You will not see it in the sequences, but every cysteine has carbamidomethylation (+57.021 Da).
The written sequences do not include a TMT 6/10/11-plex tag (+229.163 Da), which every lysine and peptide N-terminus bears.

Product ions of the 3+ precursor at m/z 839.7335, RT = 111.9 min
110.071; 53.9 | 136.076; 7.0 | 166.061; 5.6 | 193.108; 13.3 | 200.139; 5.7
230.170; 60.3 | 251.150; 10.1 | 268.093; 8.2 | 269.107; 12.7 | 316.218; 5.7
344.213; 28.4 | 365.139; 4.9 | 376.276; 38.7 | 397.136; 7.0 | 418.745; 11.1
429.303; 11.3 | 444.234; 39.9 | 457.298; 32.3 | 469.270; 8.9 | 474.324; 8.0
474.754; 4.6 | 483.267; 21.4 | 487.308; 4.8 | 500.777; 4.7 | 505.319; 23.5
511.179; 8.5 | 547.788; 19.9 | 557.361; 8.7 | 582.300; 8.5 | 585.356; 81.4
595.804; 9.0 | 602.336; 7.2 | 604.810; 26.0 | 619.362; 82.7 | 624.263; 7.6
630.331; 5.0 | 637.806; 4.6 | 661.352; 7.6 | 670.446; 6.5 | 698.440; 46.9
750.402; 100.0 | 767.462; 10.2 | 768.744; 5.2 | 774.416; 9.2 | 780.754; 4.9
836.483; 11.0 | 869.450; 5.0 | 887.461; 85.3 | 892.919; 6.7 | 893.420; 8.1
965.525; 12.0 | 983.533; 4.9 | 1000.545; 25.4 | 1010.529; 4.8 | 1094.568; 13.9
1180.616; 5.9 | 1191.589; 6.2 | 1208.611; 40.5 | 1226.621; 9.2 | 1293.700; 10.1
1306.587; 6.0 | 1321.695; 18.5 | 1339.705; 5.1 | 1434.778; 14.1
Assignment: NLQLS[+79.9663]S[+79.9663]EENIIHMNEK
Confidence in the match: 99%
Also possible: none
Elemental formula: C95[13C]8H173N25[15N]2O39P2S | Calculated mass: 2516.1789 Da | Matched intensity: 67% | Bond coverage: 10 of 15 | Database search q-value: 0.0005 | Source protein: Uncharacterized protein (PF3D7_1344700, A0A5K1K8X4) | Residues: 856-871 | Precursor neutral mass: 2516.179 Da | Residues whose order the peaks leave open: S5-I10
Peak assignments:
y1 376.276
y2 505.319
y3 619.362
y4 750.402
y5 887.461
y5 2+ 444.234
y6 1000.545
y6 2+ 500.777
b1 344.213
b2 457.298
b3 585.356
b4 698.440
y2-H2O 487.308
y3-NH3 602.336
y5-H2O 869.450
b5-H3PO4 767.462
b9-H3PO4 1306.587
a1 316.218
a2 429.303
a3 557.361
a4 670.446
internal IH 251.150
internal HM 269.107
imm(H) 110.071
tag ion 230.170

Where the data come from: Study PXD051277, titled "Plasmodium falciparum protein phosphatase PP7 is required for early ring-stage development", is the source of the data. Derived from Plasmodium falciparum 3D7. Recorded for this sample: strain: 3D7 DiCre PP7-HA:loxP; material: schizonts (saponin-lysed parasite pellet); medium: RPMI 1640 with Albumax II in human erythrocytes; extract: SMOAC phosphopeptide enrichment, basic reversed-phase fractionation; tmt channels: vehicle (DMSO) vs rapamycin-induced PP7 disruption, 5 each; fraction: fraction 4. The protein sample was treated with trypsin for digestion. Fragmentation was carried out by HCD, with Orbitrap Eclipse as the instrument.